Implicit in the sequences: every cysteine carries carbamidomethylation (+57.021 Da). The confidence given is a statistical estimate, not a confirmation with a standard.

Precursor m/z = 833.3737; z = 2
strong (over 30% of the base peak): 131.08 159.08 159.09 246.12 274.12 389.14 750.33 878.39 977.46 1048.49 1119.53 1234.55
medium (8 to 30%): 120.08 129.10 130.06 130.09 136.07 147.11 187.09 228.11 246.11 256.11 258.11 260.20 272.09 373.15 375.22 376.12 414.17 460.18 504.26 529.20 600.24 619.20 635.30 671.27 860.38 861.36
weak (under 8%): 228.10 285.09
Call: SASWDAAVQDMEDLK [0.99]
Modifications: none
Chemical formula: C70H108N18O27S
Precursor mass error: -1.4 ppm
Cleavages seen: 13 of 14
Peak annotations:
y1: 147.11
y2: 260.20
y3: 375.22
y4: 504.26
y5: 635.30
y6: 750.33
y7: 878.39
y8: 977.46
y9: 1048.49
y10: 1119.53
y11: 1234.55
b2: 159.08
b3: 246.11
y1-18: 129.10
y1-17: 130.09
y7-18: 860.38
y7-17: 861.36
b3-18: 228.10
b4-18: 414.17
b5-18: 529.20
b6-18: 600.24
b7-18: 671.27
a2: 131.08
int. SW-28: 246.12
int. SW-18: 256.11
int. DAA: 258.11
int. SW: 274.12
int. WDA: 373.15
int. DME: 376.12
int. SWD: 389.14
int. ASWD: 460.18
immonium W: 159.09

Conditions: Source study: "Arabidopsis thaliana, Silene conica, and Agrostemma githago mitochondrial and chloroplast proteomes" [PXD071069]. Sample details: organism: Arabidopsis thaliana; strain: Col-0; material: purified chloroplasts from rosette leaves; time: about 9 weeks after sowing; medium: potting mix, short day (10 h light); extract: PreOmics iST lysis, S-trap tryptic digest. The digestion used trypsin. Instrument = Q Exactive HF; fragmentation = HCD.